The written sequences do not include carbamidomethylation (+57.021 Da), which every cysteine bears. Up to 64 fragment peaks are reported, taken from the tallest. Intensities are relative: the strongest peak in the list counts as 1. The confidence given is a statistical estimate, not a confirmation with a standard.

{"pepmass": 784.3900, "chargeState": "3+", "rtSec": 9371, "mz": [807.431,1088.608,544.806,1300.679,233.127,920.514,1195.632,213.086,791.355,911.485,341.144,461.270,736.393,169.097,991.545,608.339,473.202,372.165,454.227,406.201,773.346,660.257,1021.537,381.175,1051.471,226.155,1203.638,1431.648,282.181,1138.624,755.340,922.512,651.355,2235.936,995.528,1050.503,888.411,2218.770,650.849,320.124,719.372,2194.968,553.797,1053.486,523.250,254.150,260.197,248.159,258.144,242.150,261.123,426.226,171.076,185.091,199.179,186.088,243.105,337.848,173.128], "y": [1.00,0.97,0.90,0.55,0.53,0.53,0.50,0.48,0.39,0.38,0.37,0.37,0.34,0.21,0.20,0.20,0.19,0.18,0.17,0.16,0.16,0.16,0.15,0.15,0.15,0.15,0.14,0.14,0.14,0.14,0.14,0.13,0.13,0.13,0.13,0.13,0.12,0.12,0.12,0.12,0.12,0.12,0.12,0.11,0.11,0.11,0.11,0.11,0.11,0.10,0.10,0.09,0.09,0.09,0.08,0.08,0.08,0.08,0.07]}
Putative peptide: YSSPQDLPYPDPAIAQFSVQK
Estimated probability: 0.99
Mass error: +0.0 ppm
Intensity explained: 70%
From protein: Heat shock 70 kDa protein 4 (HSPA4, P34932)
Position in protein: 446-466
Species: Homo sapiens
Residues the ladder does not order: Y1-L7, S18-K21
Peaks accounted for: 169.097 -> internal PA | 185.091 -> internal SP | 213.086 -> internal PD | 233.127 -> internal PY-CO | 258.144 -> y2-NH3+ | 261.123 -> internal PY | 282.181 -> internal PAI | 320.124 -> b3-H2O+ | 341.144 -> internal PQD | 381.175 -> internal PDPA | 454.227 -> internal PQDL | 461.270 -> y4+ | 473.202 -> internal PYPD | 544.806 -> y10++ | 608.339 -> y5+ | 650.849 -> y12++ | 651.355 -> y12++ isotope | 660.257 -> b6-H2O+ | 719.372 -> y6-NH3+ | 736.393 -> y6+ | 773.346 -> b7-H2O+ | 791.355 -> b7+ | 807.431 -> y7+ | 888.411 -> b8+ | 920.514 -> y8+ | 991.545 -> y9+ | 1051.471 -> b9+ | 1088.608 -> y10+ | 1203.638 -> y11+ | 1300.679 -> y12+ | 1431.648 -> b13+

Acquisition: Sample species: Homo sapiens. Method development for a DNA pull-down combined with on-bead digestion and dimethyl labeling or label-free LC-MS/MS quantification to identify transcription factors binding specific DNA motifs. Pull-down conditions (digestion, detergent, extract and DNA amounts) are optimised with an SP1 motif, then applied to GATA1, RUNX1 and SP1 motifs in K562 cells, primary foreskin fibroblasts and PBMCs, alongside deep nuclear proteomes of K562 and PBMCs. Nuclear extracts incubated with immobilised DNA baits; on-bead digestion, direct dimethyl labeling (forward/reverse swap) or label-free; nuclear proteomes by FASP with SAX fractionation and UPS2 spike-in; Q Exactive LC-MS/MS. Recorded for this sample: strain: K562; treatment: none (nuclear proteome); extract: nuclear extract, FASP digest; method: label-free, SAX fractionation; fraction: SAX pH 5. MS/MS fragmentation: HCD.